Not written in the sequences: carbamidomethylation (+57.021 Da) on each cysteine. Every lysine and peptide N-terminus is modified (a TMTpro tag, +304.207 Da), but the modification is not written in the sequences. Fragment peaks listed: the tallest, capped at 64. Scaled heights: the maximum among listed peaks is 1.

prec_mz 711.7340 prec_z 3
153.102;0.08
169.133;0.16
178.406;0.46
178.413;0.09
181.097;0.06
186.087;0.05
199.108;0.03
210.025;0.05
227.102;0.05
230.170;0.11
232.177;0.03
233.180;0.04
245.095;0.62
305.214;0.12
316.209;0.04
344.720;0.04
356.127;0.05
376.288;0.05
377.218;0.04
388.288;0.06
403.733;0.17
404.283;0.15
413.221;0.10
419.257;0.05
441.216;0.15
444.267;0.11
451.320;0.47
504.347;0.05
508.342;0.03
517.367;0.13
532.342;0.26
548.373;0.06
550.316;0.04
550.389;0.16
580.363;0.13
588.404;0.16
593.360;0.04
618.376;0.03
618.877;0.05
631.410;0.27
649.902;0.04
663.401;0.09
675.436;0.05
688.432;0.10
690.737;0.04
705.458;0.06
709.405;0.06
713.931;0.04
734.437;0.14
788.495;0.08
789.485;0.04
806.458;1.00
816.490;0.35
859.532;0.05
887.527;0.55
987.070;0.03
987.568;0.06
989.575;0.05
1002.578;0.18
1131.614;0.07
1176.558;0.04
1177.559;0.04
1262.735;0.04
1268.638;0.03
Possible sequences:
* GGLVGQAPM(+15.99)PVPEEK: high, 99%
Mods: oxidation on M9; Theoretical neutral mass: 2132.1797 Da; Explained intensity: 60%; Species: Homo sapiens; Observed mass: 2132.180 Da; Order not fixed by the main ion series: G1-G2, P8-M9, P10-V11
Annotation: 806.458 = y4, 245.095 = PM(+15.99) internal, 887.527 = b7, 451.320 = y1, 816.490 = b6, 631.410 = b4, 532.342 = b3, 1002.578 = y6, 403.733 = y4++, 441.216 = PM(+15.99)PV internal, 580.363 = y2, 305.214 = cleaved tag, 688.432 = b5, 788.495 = a6, 1131.614 = b9, 709.405 = y3, 186.087 = GQ internal, 227.102 = PE internal, 859.532 = a7, 419.257 = b2, 504.347 = a3, 199.108 = PE-CO internal

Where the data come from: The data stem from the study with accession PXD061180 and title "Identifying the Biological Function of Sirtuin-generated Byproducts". The sample is from Homo sapiens. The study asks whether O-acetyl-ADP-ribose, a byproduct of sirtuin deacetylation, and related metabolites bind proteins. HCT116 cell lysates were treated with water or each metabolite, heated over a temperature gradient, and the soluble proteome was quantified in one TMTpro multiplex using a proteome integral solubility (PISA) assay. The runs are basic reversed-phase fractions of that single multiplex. The sample: strain: HCT116; material: cell lysate; extract: soluble fraction after 48-58 °C heat gradient; multiplexed treatments: water control, O-acetyl-ADP-ribose, ADP-ribose, nicotinamide, NAD, AMP (1 mM each). The digest was prepared with trypsin. The mass spectrometer used was Orbitrap Fusion Lumos, with HCD as the fragmentation method.